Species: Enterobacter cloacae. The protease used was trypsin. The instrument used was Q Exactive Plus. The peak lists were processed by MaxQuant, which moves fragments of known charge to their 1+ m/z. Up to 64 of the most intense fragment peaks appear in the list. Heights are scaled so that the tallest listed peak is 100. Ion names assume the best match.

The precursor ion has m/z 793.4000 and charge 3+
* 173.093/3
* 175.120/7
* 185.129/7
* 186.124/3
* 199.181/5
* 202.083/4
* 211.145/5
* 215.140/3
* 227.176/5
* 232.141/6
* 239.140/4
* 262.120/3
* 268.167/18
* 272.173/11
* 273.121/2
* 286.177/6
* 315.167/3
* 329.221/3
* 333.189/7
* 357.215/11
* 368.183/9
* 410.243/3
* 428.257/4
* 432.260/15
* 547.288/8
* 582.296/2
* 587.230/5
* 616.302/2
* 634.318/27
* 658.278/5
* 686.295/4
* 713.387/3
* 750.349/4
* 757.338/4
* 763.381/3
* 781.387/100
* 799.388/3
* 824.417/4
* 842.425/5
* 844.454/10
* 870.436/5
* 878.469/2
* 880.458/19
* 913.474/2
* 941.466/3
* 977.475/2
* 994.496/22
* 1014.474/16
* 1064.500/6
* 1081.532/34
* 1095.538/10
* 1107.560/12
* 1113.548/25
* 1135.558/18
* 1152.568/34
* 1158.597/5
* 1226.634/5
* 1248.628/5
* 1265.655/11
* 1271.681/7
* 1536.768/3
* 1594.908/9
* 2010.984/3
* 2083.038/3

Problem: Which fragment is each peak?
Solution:
y1 +R 175.120
y2 +G 232.141
y3 +T 333.189
y4 +V 432.260
y5 +D 547.288
y6 +S 634.318
y7 +F 781.387
y8 +V 880.458
y9 +N 994.496
y10 +S 1081.532
y11 +A 1152.568
y12 +I 1265.655
y15 +GDV 1536.768
b2 +AT 173.093
b3 +L 286.177
b4 +A 357.215
b5 +A 428.257
b8 +N(deam)GI 713.387
b9 +E 842.425
b11 +GD 1014.474
b12 +V 1113.548
b13 +I 1226.634
y6-H2O 616.302
y7-H2O 763.381
y9-NH3 977.475
y10-NH3 1064.500
y12-NH3 1248.628
b3-H2O 268.167
b5-H2O 410.243
b7-H2O 582.296
b9-H2O 824.417
b12-H2O 1095.538
a4 329.221
int(LA) 185.129
int(SN) 202.083
int(TL) 215.140
int(ASN) 273.121

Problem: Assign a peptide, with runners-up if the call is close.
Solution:
* ATLAAN(deam)GIEGDVIASNVFSDVTGR (very likely)

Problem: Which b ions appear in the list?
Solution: b2, b3, b4, b5, b8, b9, b11, b12 and b13.

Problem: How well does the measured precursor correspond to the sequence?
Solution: The calculated m/z equals 793.3993; accordingly, the error equals +0.9 ppm.

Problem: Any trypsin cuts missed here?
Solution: Missed cleavages: none.